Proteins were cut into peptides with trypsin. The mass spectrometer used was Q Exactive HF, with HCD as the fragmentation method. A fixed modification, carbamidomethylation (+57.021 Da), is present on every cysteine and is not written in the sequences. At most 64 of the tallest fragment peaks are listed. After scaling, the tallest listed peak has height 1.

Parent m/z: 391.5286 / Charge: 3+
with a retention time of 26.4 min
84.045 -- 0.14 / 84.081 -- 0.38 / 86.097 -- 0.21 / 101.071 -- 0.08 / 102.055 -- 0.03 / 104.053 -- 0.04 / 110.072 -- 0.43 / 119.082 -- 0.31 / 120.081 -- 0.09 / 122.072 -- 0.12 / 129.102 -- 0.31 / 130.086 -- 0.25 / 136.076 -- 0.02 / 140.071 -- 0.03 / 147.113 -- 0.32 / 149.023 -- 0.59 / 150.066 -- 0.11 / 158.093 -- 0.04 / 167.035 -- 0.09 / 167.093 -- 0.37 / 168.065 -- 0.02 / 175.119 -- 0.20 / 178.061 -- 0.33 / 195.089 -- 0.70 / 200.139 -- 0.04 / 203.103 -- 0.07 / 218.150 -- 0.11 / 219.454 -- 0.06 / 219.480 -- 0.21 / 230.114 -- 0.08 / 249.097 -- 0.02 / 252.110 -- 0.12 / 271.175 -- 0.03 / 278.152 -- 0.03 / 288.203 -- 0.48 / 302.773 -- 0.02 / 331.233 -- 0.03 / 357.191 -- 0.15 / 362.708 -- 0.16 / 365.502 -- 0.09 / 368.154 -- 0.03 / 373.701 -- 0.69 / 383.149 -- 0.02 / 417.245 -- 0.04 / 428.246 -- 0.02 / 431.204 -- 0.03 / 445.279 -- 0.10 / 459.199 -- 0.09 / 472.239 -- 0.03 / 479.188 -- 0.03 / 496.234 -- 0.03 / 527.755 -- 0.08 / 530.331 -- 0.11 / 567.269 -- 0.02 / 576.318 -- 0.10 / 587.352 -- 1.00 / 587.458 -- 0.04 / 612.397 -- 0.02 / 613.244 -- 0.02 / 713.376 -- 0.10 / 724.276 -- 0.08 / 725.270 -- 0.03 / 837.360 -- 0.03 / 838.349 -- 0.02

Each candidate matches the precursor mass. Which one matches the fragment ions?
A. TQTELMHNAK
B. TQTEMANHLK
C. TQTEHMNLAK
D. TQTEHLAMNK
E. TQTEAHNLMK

Option C.

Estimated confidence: 99%
Peaks accounted for:
ion	m/z
immonium E-H2O	84.045
immonium K-NH3	84.081
immonium L/I	86.097
immonium Q	101.071
immonium E	102.055
immonium M	104.053
immonium H	110.072
y1-H2O+	129.102
y1-NH3+	130.086
y1+	147.113
y2-H2O+	200.139
y2+	218.150
b2+	230.114
y3+	331.233
y6++	357.191
internal TEH	368.154
internal HMN	383.149
y4-NH3+	428.246
y4+	445.279
y8++	472.239
internal HMNL	496.234
y9-NH3++	527.755
y5+	576.318
y6+	713.376
Likely interfering peptide: GHGLEIR/2 at m/z 391.22, with y1+ 175.119, b2+ 195.089, b3+ 252.110, y2+ 288.203, y3+ 417.245, y4+ 530.331, y5+ 587.352